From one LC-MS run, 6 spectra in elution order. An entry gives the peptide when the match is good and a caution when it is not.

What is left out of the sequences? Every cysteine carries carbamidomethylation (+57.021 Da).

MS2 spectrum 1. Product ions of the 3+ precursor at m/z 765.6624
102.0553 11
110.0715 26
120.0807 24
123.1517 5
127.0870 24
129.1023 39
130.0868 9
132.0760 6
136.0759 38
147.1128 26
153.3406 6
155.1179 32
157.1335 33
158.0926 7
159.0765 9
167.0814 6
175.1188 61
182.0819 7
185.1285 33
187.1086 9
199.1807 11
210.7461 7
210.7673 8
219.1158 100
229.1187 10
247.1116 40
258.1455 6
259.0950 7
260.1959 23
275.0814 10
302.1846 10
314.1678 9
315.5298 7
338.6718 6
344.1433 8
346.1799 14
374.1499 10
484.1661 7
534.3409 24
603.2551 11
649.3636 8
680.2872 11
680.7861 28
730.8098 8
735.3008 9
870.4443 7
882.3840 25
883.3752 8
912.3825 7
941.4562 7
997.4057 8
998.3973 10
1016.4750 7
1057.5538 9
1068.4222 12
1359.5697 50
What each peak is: 175.12 -> y1 +R, 735.30 -> y6, 882.38 -> y7 +F, 997.41 -> y8 +D, 1068.42 -> y9 +A, 603.26 -> y10^2 +H, 1359.57 -> y12 +PG, 680.29 -> y12^2, 730.81 -> y13^2 +T, 247.11 -> b2 +M[Oxidation]V, 346.18 -> b3 +V, 158.09 -> y1-NH3, 219.12 -> a2, 229.12 -> internal EV, 275.08 -> internal NC, 344.14 -> internal EVD, 374.15 -> internal VNC, 102.06 -> immonium E, 110.07 -> immonium H, 120.08 -> immonium F, 680.79 -> y12^2 M+1
Assignment: M[Oxidation]VVNCVDTPGHADFCGEVDR at M+1 [almost certain, 98%]
Backbone bonds with an ion: 10 of 19

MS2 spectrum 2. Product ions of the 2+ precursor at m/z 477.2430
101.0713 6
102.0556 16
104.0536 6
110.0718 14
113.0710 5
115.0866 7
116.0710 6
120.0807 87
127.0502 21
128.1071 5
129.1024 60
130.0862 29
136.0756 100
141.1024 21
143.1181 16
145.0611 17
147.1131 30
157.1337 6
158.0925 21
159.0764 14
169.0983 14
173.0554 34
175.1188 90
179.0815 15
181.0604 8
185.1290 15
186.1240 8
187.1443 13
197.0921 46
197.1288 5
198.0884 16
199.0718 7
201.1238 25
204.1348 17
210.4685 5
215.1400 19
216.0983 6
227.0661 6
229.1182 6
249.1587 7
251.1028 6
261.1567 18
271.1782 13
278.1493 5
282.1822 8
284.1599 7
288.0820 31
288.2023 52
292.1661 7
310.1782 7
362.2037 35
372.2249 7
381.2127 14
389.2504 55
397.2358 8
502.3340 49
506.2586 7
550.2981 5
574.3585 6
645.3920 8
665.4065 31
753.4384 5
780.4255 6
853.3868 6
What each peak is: 175.12 -> y1 +R, 288.20 -> y2 +L, 389.25 -> y3 +T, 502.33 -> y4 +I, 780.43 -> y6 +DY, 173.06 -> b2 +DG, 288.08 -> b3 +D, 158.09 -> y1-NH3, 271.18 -> y2-NH3, 372.22 -> y3-NH3, 145.06 -> a2, 187.14 -> internal IT-CO, 197.13 -> internal IT-H2O, 215.14 -> internal IT, 136.08 -> immonium Y
Assignment: DGDYITLR at M+1 [almost certain, 99%]
Backbone bonds with an ion: 6 of 7

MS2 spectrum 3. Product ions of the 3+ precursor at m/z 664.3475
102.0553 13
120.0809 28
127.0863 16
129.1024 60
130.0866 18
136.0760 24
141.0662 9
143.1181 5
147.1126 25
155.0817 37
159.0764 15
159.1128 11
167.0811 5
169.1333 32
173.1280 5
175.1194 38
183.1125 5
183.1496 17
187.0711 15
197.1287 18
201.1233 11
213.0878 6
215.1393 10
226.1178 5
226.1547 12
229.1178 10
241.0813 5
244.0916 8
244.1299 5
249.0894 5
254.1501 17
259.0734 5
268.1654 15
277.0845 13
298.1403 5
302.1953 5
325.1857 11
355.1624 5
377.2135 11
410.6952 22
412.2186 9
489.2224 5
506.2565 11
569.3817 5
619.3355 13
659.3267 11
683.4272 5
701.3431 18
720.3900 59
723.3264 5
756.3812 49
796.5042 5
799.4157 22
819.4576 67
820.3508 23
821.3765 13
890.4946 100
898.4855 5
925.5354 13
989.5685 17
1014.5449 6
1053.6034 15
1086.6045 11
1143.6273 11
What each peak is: 147.11 -> y1 +K, 701.34 -> b6, 129.10 -> y1-H2O, 130.09 -> y1-NH3, 1014.54 -> y9-CH4SO, 102.06 -> immonium E
Assignment: IKTDDQPIAM[Oxidation]TQEELLK at M+2 [about even, 50%]

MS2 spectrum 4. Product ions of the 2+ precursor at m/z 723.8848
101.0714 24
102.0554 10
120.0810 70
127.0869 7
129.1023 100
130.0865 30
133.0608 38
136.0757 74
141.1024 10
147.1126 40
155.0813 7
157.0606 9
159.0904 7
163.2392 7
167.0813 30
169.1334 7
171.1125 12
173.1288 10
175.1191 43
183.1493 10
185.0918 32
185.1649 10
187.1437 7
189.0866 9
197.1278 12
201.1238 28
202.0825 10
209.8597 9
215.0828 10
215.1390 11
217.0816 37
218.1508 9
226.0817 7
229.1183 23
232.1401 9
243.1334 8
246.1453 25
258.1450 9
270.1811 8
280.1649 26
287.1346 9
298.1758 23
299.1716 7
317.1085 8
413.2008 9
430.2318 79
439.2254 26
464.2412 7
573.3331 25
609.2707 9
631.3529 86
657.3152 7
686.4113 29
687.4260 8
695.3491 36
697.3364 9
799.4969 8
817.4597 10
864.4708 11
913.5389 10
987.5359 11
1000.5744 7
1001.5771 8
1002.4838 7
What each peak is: 175.12 -> y1 +R, 573.33 -> y5, 686.41 -> y6 +L, 799.50 -> y7 +I, 913.54 -> y8 +N, 1000.57 -> y9 +S, 202.08 -> b2 +SN, 317.11 -> b3 +D, 287.13 -> y2-NH3, 101.07 -> immonium Q, 102.06 -> immonium E, 1001.58 -> y9 M+1
Assignment: SNDQSNILGVLER at M+2 [highly likely, 85%]
Backbone bonds with an ion: 8 of 12

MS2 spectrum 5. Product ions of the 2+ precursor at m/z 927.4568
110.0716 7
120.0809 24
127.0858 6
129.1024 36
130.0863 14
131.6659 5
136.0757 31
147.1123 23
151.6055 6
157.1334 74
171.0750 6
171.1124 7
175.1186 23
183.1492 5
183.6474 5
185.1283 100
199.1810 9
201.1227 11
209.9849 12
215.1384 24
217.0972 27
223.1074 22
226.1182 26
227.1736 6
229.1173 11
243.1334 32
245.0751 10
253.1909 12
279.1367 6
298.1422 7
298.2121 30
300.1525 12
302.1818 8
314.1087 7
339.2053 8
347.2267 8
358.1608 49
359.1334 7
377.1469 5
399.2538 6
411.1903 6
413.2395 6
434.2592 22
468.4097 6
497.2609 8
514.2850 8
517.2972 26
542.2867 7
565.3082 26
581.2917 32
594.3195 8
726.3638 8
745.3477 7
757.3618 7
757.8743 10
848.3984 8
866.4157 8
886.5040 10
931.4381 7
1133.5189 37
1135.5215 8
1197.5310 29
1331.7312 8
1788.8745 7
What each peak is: 147.11 -> y1 +K, 347.23 -> y3 +SL, 434.26 -> y4 +S, 581.29 -> y5 +M[Oxidation], 866.42 -> y8 +DAV, 1197.53 -> y11 +SDE, 185.13 -> b2 +AL, 298.21 -> b3 +L, 542.29 -> b5 +ED, 129.10 -> y1-H2O, 130.09 -> y1-NH3, 517.30 -> y5-CH4SO, 157.13 -> a2, 514.29 -> a5, 358.16 -> internal LED
Assignment: ALLEDLSDEDAVM[Oxidation]SSLK at M+2 [almost certain, 99%]
Backbone bonds with an ion: 9 of 16

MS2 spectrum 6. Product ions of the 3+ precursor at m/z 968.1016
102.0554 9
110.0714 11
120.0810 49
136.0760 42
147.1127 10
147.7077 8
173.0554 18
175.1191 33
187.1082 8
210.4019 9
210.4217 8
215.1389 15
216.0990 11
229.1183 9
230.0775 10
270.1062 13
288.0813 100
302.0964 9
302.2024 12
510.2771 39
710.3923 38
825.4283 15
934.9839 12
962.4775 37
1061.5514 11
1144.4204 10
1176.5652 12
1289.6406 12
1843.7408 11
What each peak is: 175.12 -> y1 +R, 510.28 -> y4 +PTH, 710.39 -> y6 +SL, 825.43 -> y7 +D, 962.48 -> y8 +H, 1061.55 -> y9 +V, 1176.57 -> y10 +D, 1289.64 -> y11 +L, 173.06 -> b2 +DG, 288.08 -> b3 +D, 215.14 -> internal TL, 229.12 -> internal VE, 302.10 -> internal EDG, 102.06 -> immonium E, 110.07 -> immonium H, 120.08 -> immonium F
Assignment: DGDVEDGEIGDDFFTLDVHDSLPTHR at M+1 [highly likely, 90%]
Backbone bonds with an ion: 10 of 25

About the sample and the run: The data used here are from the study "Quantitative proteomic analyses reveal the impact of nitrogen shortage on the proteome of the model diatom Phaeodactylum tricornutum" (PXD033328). This one is from Phaeodactylum tricornutum. The sample: strain: Pt1 CCMP2561; material: cells; time: 7 days. The digest was prepared with trypsin. Instrument: Q Exactive HF, HCD.